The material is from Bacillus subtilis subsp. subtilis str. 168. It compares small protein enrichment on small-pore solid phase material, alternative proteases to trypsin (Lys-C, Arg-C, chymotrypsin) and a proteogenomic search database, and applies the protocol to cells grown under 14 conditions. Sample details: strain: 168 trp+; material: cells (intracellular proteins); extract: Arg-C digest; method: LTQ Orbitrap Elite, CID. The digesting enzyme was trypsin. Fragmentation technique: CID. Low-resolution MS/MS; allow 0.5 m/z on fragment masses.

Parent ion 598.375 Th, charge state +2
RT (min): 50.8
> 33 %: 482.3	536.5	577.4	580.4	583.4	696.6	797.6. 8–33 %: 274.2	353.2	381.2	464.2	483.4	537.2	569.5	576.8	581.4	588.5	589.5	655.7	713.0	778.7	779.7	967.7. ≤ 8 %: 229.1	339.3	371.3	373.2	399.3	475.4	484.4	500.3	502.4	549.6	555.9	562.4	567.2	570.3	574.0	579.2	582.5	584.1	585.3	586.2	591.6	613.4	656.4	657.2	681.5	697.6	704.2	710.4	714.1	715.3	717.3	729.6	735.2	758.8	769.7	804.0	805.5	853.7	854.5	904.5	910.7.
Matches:
  Q(deam)VGLTLPLVVR (prob. 0.99)
Monoisotopic mass: 1194.7336 Da; Order not fixed by the main ion series: Q1-V2, L8-V9, V10-R11
Assignments: 274.2 = y2; 371.3 = a4; 381.2 = b4-H2O; 399.3 = b4; 482.3 = b5-H2O; 483.4 = b5-H2O M+1; 500.3 = b5; 583.4 = y5; 589.5 = parent-H2O^2; 613.4 = b6; 696.6 = y6; 697.6 = y6 M+1; 710.4 = b7; 797.6 = y7; 805.5 = b8-H2O; 904.5 = b9-H2O; 910.7 = y8; 967.7 = y9